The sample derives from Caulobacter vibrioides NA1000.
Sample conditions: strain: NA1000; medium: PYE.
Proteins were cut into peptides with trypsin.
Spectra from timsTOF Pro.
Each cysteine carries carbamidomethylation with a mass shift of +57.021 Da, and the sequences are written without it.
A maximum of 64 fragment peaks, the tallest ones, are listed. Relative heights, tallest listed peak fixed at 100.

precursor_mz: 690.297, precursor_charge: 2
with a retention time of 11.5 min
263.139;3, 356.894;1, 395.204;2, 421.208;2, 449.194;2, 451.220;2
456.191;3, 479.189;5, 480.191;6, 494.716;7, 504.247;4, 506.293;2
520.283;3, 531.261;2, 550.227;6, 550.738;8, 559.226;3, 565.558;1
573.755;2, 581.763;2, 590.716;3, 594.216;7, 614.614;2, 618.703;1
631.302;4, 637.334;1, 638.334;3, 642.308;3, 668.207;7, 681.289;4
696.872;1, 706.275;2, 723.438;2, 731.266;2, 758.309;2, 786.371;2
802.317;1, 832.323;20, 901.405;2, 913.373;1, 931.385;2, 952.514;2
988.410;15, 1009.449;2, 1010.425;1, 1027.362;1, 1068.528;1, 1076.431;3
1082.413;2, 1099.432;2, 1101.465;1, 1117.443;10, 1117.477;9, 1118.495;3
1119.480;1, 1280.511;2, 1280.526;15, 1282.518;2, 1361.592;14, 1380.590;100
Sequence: VYEGVTHDCGDK 0.99
Modifications: only the fixed ones
Elemental formula: C57H86N16O22S
Explained intensity: 36%
Cleavages seen: 8 of 11
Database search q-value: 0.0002
Protein: UTP--glucose-1-phosphate uridylyltransferase (CCNA_03752, A0A0H3CCD6)
Position in protein: 256-267
Observed mass: 1378.579 Da
Specificity: one end was not made by the enzyme
Annotation: y4 = 479.189 | y5 = 594.216 | y6 = 731.266 | y7 = 832.323 | y8 = 931.385 | y9 = 988.410 | y9 2+ = 494.716 | y10 = 1117.443 | y10 2+ = 559.226 | y11 = 1280.526 | b2 = 263.139 | b4 = 449.194 | b7 = 786.371 | b8 = 901.405 | y8-H2O = 913.373 | y10-H2O = 1099.432 | y10-H2O 2+ = 550.227 | b6-H2O = 631.302 | a4 = 421.208 | precursor-H2O 2+ = 681.289 | internal-GVTH = 395.204